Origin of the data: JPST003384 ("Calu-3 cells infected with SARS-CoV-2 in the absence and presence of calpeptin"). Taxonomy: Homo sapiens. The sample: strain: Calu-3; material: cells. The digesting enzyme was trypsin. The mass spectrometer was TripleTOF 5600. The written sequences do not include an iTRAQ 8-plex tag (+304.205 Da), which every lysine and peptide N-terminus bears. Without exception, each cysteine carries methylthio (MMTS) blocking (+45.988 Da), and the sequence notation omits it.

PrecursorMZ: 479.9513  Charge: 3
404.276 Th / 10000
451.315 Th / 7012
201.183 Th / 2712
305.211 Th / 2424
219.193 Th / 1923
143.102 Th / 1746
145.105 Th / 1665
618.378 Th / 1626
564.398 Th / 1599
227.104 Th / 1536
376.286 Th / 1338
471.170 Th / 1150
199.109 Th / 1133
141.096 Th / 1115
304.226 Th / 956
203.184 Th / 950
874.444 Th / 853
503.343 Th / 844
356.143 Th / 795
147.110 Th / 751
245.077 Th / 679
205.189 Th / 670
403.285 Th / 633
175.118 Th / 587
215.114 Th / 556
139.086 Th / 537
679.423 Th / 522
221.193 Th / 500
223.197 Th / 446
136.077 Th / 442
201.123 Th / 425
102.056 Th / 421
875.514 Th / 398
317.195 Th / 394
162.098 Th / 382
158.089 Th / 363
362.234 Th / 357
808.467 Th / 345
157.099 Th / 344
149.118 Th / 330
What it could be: {"VPEEDLK": "confident"}
Modified residues: only the fixed ones
Formula: C50[13C]14H108N14[15N]2O20
Theoretical neutral mass: 1436.8336 Da
Matched intensity: 52%
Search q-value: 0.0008
Source protein: T-complex protein 1 subunit eta (CCT7, Q99832)
Location: 314-320
Species: Homo sapiens
Order not fixed by the main ion series: P2-E3
Peak annotations:
404.276 Th / 10000 = b1
451.315 Th / 7012 = y1
201.183 Th / 2712 = ?
305.211 Th / 2424 = tag ion
219.193 Th / 1923 = ?
143.102 Th / 1746 = ?
145.105 Th / 1665 = ?
618.378 Th / 1626 = ?
564.398 Th / 1599 = y2
227.104 Th / 1536 = ?
376.286 Th / 1338 = a1
471.170 Th / 1150 = int PEED
199.109 Th / 1133 = ?
141.096 Th / 1115 = ?
304.226 Th / 956 = ?
203.184 Th / 950 = ?
874.444 Th / 853 = b5
503.343 Th / 844 = ?
356.143 Th / 795 = int PEE
147.110 Th / 751 = ?
245.077 Th / 679 = int ED
205.189 Th / 670 = ?
403.285 Th / 633 = ?
175.118 Th / 587 = ?
215.114 Th / 556 = ?
139.086 Th / 537 = ?
679.423 Th / 522 = y3
221.193 Th / 500 = ?
223.197 Th / 446 = ?
136.077 Th / 442 = ?
201.123 Th / 425 = ?
102.056 Th / 421 = ?
875.514 Th / 398 = ?
317.195 Th / 394 = ?
162.098 Th / 382 = ?
158.089 Th / 363 = ?
362.234 Th / 357 = ?
808.467 Th / 345 = y4
157.099 Th / 344 = ?
149.118 Th / 330 = ?